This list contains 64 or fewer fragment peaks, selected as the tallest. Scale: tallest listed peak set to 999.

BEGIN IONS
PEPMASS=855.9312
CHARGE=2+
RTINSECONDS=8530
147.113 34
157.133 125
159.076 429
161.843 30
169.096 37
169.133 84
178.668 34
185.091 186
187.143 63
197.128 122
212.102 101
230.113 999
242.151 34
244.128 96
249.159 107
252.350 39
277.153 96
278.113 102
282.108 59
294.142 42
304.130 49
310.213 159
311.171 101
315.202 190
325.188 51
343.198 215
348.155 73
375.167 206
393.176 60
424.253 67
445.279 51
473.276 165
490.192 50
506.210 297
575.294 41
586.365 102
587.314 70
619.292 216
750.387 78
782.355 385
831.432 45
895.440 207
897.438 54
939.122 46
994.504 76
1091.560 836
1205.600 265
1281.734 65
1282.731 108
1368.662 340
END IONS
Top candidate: SAAIYNPVIYIMMN[Ammonia-loss]K - 75% or something else - 25%
Observed mass: 1709.848 Da
Annotation: 147.113 (y1), 244.128 (y2), 375.167 (y3), 506.210 (y4), 619.292 (y5), 782.355 (y6), 895.440 (y7), 994.504 (y8), 1091.560 (y9), 1205.600 (y10), 1368.662 (y11), 159.076 (b2), 230.113 (b3), 343.198 (b4), 212.102 (b3-H2O), 325.188 (b4-H2O), 315.202 (a4), 169.133 (int. PV-CO), 197.128 (int. PV), 249.159 (int. IY-CO), 277.153 (int. IY), 278.113 (int. YN), 310.213 (int. PVI), 311.171 (int. NPV), 424.253 (int. NPVI), 473.276 (int. PVIY)

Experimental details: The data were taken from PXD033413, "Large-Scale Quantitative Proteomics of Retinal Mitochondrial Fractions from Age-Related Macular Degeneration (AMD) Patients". Material from Homo sapiens was analysed. Experimental condition: material: retinal pigment epithelium, organelle-enriched fraction; clinical group: early AMD (Minnesota Grading System stage 2). Cleaved with trypsin. Measurements were performed with Orbitrap Fusion Lumos as the instrument.